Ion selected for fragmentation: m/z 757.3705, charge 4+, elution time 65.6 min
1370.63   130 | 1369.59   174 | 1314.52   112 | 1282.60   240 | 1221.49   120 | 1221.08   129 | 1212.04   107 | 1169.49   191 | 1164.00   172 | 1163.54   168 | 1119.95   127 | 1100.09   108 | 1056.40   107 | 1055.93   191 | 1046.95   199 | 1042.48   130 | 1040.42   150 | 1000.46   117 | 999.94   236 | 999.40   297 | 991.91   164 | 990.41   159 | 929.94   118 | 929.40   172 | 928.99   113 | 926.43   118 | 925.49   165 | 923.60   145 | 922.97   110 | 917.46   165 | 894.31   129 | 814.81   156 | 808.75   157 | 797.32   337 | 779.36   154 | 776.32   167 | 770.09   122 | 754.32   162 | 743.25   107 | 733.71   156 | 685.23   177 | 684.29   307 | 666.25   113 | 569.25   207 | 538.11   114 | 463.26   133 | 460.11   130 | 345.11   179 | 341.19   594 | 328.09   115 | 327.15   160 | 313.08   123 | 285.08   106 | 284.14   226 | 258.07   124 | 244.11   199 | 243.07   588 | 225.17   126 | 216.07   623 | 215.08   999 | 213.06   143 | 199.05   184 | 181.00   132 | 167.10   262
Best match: IESQENSKLSQEFHSLEDKLDLDH[Carbamidomethyl]K
Confidence: favoured
Next best: IESQENSKLSQEFHSLEDKLDLD[Carbamidomethyl]HK [outside chance]
Localization is not certain.
Observed mass: 3025.453 Da
Annotated peaks (best match):
- a2, 215.08
- y2, 341.19
- b2, 243.07
- y6, 797.32
- y5, 684.29
- y16++, 999.40
- y10, 1282.60
- y4, 569.25
- y17++, 1055.93
- y9, 1169.49
- y5 isotope, 685.23
- y11, 1369.59
- b16++, 929.40
- y7, 925.49
- y12++, 754.32
- y6-H2O, 779.36
- y8, 1040.42
- y7++, 463.26
- b18-H2O++, 1042.48
- y11 isotope, 1370.63
- y18++, 1119.95
- b2-H2O, 225.17
- y7 isotope, 926.43
- y5-H2O, 666.25

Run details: Digestion was done with trypsin. Fragmentation used: HCD. Fragment m/z values are accurate only to about 0.5.